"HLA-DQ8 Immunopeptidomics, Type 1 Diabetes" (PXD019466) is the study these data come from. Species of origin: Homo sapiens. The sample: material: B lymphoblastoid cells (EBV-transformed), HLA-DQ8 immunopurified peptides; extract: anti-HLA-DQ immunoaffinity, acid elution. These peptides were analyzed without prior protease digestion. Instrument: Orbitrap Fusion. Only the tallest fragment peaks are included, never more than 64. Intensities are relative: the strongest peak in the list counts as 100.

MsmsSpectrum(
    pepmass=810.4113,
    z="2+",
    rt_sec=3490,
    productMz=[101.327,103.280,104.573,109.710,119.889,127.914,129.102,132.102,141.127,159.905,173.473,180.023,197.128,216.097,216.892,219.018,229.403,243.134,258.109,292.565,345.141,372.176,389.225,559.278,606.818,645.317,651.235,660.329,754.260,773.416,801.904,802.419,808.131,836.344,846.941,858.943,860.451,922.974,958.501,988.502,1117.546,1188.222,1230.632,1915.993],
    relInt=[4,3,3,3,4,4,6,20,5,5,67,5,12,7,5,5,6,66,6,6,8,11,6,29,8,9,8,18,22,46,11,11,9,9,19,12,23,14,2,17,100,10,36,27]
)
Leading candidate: KSQSTQISQELEEL - confident
Share of listed intensity explained: 57%; Bond coverage: 7 of 13; Taxon: Homo sapiens; Order not shown by the fragments: K1-Q6
Peak labels: 132.10 is y1 +L, 660.33 is b6, 773.42 is b7 +I, 860.45 is b8 +S, 988.50 is b9 +Q, 1117.55 is b10 +E, 559.28 is b10^2+, 1230.63 is b11 +L, 243.13 is y2-H2O, 372.18 is y3-H2O, 606.82 is b11-H2O^2+, 801.90 is p-NH3^2+, 216.10 is int SQ, 258.11 is int QE, 345.14 is int SQE